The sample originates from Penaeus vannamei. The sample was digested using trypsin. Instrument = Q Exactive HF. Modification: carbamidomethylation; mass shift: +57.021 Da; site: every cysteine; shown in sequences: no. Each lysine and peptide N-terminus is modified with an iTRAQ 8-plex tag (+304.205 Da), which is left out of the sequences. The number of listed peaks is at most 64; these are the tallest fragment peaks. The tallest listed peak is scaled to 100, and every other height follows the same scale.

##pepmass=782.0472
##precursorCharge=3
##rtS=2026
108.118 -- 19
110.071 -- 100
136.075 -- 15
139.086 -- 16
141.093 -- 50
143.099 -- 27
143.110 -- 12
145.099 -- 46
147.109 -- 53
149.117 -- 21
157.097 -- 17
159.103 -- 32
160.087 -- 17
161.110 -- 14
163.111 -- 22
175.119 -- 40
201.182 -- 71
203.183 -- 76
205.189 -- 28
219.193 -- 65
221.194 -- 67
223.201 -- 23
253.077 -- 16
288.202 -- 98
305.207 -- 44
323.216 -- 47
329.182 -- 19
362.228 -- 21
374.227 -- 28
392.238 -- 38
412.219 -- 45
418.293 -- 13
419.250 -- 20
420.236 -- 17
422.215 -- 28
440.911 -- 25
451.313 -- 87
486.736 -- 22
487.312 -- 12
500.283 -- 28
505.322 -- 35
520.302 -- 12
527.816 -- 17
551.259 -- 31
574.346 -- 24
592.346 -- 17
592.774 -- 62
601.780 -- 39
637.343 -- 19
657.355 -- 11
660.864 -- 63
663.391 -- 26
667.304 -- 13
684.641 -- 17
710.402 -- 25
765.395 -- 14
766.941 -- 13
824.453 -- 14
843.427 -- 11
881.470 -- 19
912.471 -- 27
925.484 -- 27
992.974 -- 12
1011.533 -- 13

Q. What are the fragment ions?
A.
  175.119 y1
  288.202 y2
  500.283 y4
  637.343 y5
  765.395 y6
  912.471 y7
  1011.533 y8
  419.250 b1
  520.302 b2
  657.355 b3
  329.182 b3^2+
  843.427 b5
  422.215 b5^2+
  486.736 b6^2+
  551.259 b7^2+
  601.780 b8^2+
  667.304 b9^2+
  592.774 b8-H2O^2+
  110.071 imm. H

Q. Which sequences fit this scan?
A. NTHADEETMVFQHPDLR
Posterior probability: 99%

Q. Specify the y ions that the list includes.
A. y1, y2, y4, y5, y6, y7 and y8.

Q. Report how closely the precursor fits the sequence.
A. Against the calculated m/z of 782.0480, the error is -1.0 ppm.